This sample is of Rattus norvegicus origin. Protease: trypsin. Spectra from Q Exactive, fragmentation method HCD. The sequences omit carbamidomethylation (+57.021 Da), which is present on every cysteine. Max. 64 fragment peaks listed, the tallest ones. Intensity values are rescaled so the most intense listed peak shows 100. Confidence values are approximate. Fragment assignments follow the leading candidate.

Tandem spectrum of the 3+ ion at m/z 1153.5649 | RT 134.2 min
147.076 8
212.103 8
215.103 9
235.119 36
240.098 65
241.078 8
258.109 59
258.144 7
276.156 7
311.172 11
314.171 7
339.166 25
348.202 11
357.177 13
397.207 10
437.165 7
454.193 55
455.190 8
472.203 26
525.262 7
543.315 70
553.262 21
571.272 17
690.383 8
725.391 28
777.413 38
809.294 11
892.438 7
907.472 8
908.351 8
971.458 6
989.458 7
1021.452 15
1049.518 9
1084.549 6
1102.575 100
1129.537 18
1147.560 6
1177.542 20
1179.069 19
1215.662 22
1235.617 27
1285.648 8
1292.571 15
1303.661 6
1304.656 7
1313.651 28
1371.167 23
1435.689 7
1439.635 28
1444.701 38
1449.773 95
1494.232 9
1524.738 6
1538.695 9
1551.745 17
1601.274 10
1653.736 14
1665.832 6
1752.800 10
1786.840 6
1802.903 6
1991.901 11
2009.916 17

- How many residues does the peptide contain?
  31 residues in total.

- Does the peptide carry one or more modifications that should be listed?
  No, nothing to report.

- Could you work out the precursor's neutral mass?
  M = (m/z − 1.00728) × 3 = 3457.673 Da.

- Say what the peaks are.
    276.156 y2+
  543.315 y5+
  690.383 y6+
  777.413 y7+
  892.438 y8+
  1102.575 y10+
  1215.662 y11+
  1449.773 y13+
  725.391 y13++
  1665.832 y15+
  1802.903 y16+
  1049.518 y19++
  1129.537 y20++
  1235.617 y22++
  1313.651 y24++
  1371.167 y25++
  1444.701 y26++
  1494.232 y27++
  1551.745 y28++
  1601.274 y29++
  258.109 b2+
  357.177 b3+
  472.203 b4+
  571.272 b5+
  989.458 b9+
  2009.916 b18+
  258.144 y2-H2O+
  1304.656 y24-H2O++
  1435.689 y26-H2O++
  240.098 b2-H2O+
  241.078 b2-NH3+
  339.166 b3-H2O+
  454.193 b4-H2O+
  553.262 b5-H2O+
  971.458 b9-H2O+
  1991.901 b18-H2O+
  1147.560 p-H2O+++
  215.103 internal VD
  235.119 internal PH
  314.171 internal VDV
  348.202 internal PHL
  397.207 internal PGIE

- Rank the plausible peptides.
  - EQVDVFDGVLVCTGHHTDPHLPLDSFPGIEK, 0.99

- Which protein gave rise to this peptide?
  Flavin-containing monooxygenase (Fmo5, A6K3B5), residues 136 to 166.

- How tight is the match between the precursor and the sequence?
  Taking 1153.5610 as the calculated m/z, the error equals +3.4 ppm.

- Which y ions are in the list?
  y2, y5, y6, y7, y8, y10, y11, y13, y15, y16, y19, y20, y22, y24, y25, y26, y27, y28 and y29.